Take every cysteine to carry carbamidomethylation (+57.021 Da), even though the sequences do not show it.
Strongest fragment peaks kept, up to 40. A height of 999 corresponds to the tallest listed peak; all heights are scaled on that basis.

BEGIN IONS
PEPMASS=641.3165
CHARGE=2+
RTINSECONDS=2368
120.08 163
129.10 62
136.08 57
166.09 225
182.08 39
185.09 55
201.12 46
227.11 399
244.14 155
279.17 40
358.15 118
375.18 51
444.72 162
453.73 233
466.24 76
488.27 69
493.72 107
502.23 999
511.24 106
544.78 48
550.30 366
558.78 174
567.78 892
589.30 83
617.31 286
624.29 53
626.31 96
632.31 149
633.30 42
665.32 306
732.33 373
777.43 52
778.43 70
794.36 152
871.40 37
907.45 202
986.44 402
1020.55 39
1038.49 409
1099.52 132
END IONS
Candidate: SRMLEDRDLF
Estimated probability: 99%
Next best: none close
Mods: none
Theoretical neutral mass: 1280.6183 Da
Error: +0.1 ppm
Share of listed intensity explained: 74%
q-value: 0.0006
Taxon: Homo sapiens
Observed mass: 1280.618 Da
Termini: one end was not made by the enzyme
Order taken from the database: S1-R2
Labelled peaks:
ion	m/z
imm F	120.08
y1	166.09
b2-NH3	227.11
b2	244.14
y2	279.17
b3-NH3	358.15
b3	375.18
b7^2	444.72
b4	488.27
b8-NH3^2	493.72
b8^2	502.23
y8-NH3^2	511.24
y4	550.30
b9^2	558.78
b5	617.31
prec-H2O^2	632.31
y5	665.32
b6	732.33
y6	794.36
y7	907.45
b8-NH3	986.44
y8	1038.49
b9-NH3	1099.52

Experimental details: Species sampled: Homo sapiens. Conditions of this sample: strain: HEK 293T; extract: chymotrypsin digest. The enzyme used for digestion was chymotrypsin. MS instrument: Q Exactive | fragmentation: HCD.